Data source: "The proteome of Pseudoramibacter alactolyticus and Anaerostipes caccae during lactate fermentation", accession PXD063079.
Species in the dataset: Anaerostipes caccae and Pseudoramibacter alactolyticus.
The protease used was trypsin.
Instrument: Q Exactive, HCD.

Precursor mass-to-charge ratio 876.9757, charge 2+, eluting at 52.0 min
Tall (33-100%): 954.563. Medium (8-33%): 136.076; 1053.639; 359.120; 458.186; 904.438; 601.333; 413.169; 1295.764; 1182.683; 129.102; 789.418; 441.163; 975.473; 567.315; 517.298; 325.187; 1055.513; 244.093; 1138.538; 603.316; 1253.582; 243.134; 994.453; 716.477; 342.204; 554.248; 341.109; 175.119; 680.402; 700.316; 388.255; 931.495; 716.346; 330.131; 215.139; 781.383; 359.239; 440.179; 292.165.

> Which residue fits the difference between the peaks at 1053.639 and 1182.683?
Delta = 129.044; match: glutamate (E) (residue mass 129.043).

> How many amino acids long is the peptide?
Its length is 15 residues.

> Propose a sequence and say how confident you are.
QDDVLEVPNLIEIQK
Conf.: near certain

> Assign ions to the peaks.
y8 954.563
y9 1053.639
b3 359.120
b4 458.186
y11 1295.764
y10 1182.683
y1-H2O 129.102
b4-NH3 441.163
int. PNLIE 567.315
y4 517.298
int. PNL 325.187
b2 244.093
int. LE 243.134
int. VLE 342.204
b5-NH3 554.248
b3-H2O 341.109
int. PNLIEI 680.402
b6 700.316
y3 388.255
int. DDV 330.131
int. LE-CO 215.139
b4-H2O 440.179

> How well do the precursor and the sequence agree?
Theoretical m/z = 876.9725, thus error = +3.6 ppm.

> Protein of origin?
DNA-directed RNA polymerase subunit beta (rpoB, B0MHE5, Anaerostipes caccae), residues 56 to 70.

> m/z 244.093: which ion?
The peak at m/z 244.093 is b2: the first 2 residues (QD), charge 1+.